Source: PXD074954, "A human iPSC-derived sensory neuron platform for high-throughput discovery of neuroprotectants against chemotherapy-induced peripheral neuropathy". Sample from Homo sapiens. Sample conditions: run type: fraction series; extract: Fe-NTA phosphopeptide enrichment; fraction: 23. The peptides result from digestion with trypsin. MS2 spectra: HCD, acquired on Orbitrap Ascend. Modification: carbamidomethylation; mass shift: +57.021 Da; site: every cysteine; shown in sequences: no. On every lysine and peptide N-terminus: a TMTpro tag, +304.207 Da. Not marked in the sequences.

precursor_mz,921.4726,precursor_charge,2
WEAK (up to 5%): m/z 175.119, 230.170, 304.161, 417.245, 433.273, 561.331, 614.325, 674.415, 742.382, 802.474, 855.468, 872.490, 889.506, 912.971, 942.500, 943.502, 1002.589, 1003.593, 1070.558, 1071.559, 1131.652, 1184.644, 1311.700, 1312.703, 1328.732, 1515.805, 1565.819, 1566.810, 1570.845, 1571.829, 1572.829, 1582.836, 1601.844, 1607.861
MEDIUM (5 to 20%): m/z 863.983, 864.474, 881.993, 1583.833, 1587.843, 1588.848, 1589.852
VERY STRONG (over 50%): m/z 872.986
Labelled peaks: 433.273 (b_1); 175.119 (y_1); 561.331 (b_2); 674.415 (b_3); 802.474 (b_4); 889.506 (b_5); 417.245 (y_3); 1003.593 (b_6 isotope); 1070.558 (y_9-H3PO4); 1002.589 (b_6); 942.500 (y_8-H3PO4); 304.161 (y_2); 742.382 (y_6-H3PO4); 1311.700 (y_11-H3PO4); 855.468 (y_7-H3PO4); 872.490 (p-H3PO4²⁺); 614.325 (y_5-H3PO4)
Rank 1: QQIQSIQQS[Phospho]IER, 0.90
Monoisotopic mass: 1840.9369 Da
Error: -3.4 ppm
Matched intensity: 14%
Cleavages seen: 9 of 11
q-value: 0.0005
From protein: NHP2-like protein 1 (SNU13, P55769)
Location: 114-125
Observed mass: 1840.931 Da
Stretches of unproven order: Q7-S9